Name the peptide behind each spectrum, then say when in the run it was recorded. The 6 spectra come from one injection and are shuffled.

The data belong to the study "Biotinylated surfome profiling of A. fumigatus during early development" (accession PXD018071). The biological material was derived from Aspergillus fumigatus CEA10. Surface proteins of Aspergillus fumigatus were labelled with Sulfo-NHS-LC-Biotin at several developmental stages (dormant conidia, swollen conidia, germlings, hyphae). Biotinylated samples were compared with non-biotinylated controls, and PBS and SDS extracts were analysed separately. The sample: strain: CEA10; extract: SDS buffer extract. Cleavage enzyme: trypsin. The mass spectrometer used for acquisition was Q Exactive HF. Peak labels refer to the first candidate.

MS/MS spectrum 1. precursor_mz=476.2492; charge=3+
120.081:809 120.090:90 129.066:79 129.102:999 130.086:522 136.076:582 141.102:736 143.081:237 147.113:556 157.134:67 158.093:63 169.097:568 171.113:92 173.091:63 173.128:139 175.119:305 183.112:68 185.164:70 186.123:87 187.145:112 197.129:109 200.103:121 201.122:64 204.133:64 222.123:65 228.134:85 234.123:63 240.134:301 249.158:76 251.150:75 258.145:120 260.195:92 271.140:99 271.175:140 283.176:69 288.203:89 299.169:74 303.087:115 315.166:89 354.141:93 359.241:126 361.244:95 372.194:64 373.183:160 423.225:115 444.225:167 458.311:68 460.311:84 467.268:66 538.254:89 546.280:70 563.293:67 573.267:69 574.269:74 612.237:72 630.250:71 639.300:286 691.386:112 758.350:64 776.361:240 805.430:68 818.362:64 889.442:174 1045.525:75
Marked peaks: 147.113 is y1 +K | 423.225 is y3 +FE | 538.254 is y4 +D | 639.300 is y5 +T | 776.361 is y6 +H | 889.442 is y7 +I | 1045.525 is y9 +GV | 169.097 is b2 +AP | 240.134 is b3 +A | 129.102 is y1-18 | 130.086 is y1-17 | 258.145 is y2-18 | 758.350 is y6-18 | 222.123 is b3-18 | 141.102 is a2 | 129.066 is internal AG | 143.081 is internal AA | 200.103 is internal AAG | 228.134 is internal AGV | 251.150 is internal IH | 271.140 is internal AAAG | 299.169 is internal AAGV | 354.141 is internal HTD | 120.081 is imm. F
Peptide: APAAAGVIHTDFEK (confident, 99%)
RT: 79.2 min

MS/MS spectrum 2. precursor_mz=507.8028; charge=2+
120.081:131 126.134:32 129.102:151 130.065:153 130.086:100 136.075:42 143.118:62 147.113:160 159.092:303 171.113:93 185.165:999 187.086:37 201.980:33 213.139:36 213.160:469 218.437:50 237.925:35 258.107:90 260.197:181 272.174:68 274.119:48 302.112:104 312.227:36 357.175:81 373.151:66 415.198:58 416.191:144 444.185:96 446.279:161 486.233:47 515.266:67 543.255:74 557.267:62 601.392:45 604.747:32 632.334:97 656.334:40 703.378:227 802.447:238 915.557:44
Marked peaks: 147.113 is y1 +K | 260.197 is y2 +L | 446.279 is y3 +W | 632.334 is y5 +AD | 703.378 is y6 +A | 802.447 is y7 +V | 213.160 is b2 +VL | 312.227 is b3 +V | 129.102 is y1-18 | 130.086 is y1-17 | 185.165 is a2 | 143.118 is internal VA-28 | 171.113 is internal VA | 258.107 is internal AAD | 274.119 is internal DW-28 | 302.112 is internal DW | 357.175 is internal VAAD | 373.151 is internal ADW | 415.198 is internal DWL | 444.185 is internal AADW | 486.233 is internal ADWL | 159.092 is imm. W
Peptide: VLVAADWLK (confident, 99%)
RT: 88.2 min

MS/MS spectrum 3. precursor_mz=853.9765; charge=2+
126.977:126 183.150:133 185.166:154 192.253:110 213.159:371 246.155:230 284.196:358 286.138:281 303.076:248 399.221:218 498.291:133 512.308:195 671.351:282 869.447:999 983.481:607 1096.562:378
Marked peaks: 246.155 is y2 +AR | 671.351 is y6 | 869.447 is y8 +PT | 983.481 is y9 +N | 1096.562 is y10 +L | 213.159 is b2 +VL | 284.196 is b3 +A | 498.291 is b5 +VD | 185.166 is a2 | 286.138 is internal AVD | 399.221 is internal LAVD
Peptide: VLAVDLLNPTPQAEAR (confident, 99%)
RT: 64.0 min

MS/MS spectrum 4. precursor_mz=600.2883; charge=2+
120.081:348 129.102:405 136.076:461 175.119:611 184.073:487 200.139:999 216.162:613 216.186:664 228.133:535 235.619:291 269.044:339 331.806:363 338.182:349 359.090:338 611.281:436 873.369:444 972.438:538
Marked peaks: 175.119 is y1 +R | 338.182 is y2 +Y | 611.281 is y5 +SGE | 873.369 is y7 +FD | 972.438 is y8 +V | 228.133 is b2 +NI | 200.139 is a2 | 120.081 is imm. F | 136.076 is imm. Y
Peptide: NIVFDSGEYR (confident, 99%)
RT: 53.2 min

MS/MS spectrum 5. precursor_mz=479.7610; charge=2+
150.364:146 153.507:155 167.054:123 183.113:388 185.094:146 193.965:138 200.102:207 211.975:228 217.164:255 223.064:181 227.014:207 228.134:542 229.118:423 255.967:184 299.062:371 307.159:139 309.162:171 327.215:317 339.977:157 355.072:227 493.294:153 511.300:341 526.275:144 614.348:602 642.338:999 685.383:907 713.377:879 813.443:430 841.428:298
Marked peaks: 327.215 is b3 +VAR | 511.300 is b5 +PS | 642.338 is b6 +M | 713.377 is b7 +A | 841.428 is b8 +Q | 228.134 is y2-18 | 229.118 is y2-17 | 493.294 is b5-18 | 614.348 is a6 | 685.383 is a7 | 813.443 is a8
Peptide: VARPSMAQV (confident, 99%)
RT: 22.8 min

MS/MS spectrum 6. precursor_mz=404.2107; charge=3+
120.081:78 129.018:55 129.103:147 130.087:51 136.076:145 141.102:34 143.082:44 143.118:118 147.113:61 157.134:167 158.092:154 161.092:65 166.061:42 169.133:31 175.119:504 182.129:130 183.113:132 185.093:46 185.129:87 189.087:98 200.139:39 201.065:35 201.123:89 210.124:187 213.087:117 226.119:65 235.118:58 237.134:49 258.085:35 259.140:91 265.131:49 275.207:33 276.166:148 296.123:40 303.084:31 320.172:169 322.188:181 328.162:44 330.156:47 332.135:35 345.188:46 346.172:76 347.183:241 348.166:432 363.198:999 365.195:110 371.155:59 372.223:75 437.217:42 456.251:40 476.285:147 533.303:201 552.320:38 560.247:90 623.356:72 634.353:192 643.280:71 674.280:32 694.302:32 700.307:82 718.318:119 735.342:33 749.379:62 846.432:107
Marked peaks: 175.119 is y1 +R | 276.166 is y2 +T | 363.198 is y3 +S | 476.285 is y4 +I | 533.303 is y5 +G | 634.353 is y6 +T | 749.379 is y7 +D | 846.432 is y8 +P | 365.195 is b3 +QVH | 735.342 is b7 | 158.092 is y1-17 | 259.140 is y2-17 | 345.188 is y3-18 | 346.172 is y3-17 | 210.124 is b2-18 | 347.183 is b3-18 | 348.166 is b3-17 | 560.247 is b5-17 | 718.318 is b7-17 | 200.139 is a2 | 161.092 is internal ST-28 | 183.113 is internal IS-18 | 185.093 is internal PD-28 | 189.087 is internal ST | 201.123 is internal IS | 213.087 is internal PD | 235.118 is internal HP | 237.134 is internal VH | 371.155 is internal PDTG
Peptide: QVHPDTGISTR (confident, 99%)
RT: 73.5 min